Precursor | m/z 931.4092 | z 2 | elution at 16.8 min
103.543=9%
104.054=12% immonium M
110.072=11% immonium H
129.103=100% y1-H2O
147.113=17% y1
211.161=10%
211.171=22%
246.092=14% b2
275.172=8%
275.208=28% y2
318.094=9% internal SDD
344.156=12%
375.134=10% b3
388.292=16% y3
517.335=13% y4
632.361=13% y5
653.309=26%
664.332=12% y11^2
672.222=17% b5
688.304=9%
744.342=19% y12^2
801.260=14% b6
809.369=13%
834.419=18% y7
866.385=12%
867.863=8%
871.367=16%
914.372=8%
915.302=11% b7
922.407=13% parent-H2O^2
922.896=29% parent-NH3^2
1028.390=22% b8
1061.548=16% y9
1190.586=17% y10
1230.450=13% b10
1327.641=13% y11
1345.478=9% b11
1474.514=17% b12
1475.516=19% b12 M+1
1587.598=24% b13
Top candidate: MNEC(+57.02)HENLSDDELKK
P(correct): 0.99
Alternatives: none found
PTMs: carbamidomethylation on C4 | Formula: C74H120N22O30S2 | Monoisotopic mass: 1860.7982 Da | Error: +3.0 ppm | Intensity explained: 77% | Cleavages seen: 12 of 14 | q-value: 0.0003 | Precursor neutral mass: 1860.804 Da | Specificity: one end was not made by the enzyme | Order not shown by the fragments: M1-N2, S9-D10

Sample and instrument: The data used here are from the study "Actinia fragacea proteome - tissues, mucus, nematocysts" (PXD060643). Sample from Actinia fragacea. Experimental condition: extract: SDT buffer protein extract, trypsin digest. The peptides result from digestion with trypsin. The measurements used Q Exactive HF as the mass spectrometer and HCD for fragmentation.